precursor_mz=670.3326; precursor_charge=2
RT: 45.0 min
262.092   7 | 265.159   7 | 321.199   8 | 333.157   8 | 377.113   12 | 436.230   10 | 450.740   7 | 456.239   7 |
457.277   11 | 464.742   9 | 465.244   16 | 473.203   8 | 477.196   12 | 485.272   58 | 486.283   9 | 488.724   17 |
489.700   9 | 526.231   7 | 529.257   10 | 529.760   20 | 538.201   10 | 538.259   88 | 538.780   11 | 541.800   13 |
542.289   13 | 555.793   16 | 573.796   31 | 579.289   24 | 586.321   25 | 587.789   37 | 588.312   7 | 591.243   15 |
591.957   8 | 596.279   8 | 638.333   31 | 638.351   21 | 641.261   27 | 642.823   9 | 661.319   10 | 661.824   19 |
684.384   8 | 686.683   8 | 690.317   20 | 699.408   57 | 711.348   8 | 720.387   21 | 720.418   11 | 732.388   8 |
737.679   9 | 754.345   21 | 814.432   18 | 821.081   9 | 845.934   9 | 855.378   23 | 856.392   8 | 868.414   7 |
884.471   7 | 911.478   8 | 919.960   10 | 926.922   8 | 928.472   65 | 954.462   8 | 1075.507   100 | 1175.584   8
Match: KADAVTLDGGM(+15.99)VF
Conf.: very strong, 99%
Chemical formula: C58H94N14O20S; Theoretical neutral mass: 1338.6490 Da; Mass error: +1.3 ppm; Residues the ladder does not order: K1-A4
Matched peaks: 265.159 = y2, 526.231 = y5, 641.261 = y6, 754.345 = y7, 954.462 = y9, 485.272 = b5, 586.321 = b6, 699.408 = b7, 814.432 = b8, 436.230 = b9^2, 928.472 = b10, 464.742 = b10^2, 1075.507 = b11, 538.259 = b11^2, 587.789 = b12^2, 529.257 = b11-18^2, 457.277 = a5, 638.333 = precursor-64^2, 661.319 = precursor-18^2, 661.824 = precursor-17^2, 377.113 = int DGGM(+15.99)

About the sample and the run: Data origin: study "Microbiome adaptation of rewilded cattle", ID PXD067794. This sample is of Bos taurus origin. Protease: trypsin. Note that the instrument was timsTOF Pro.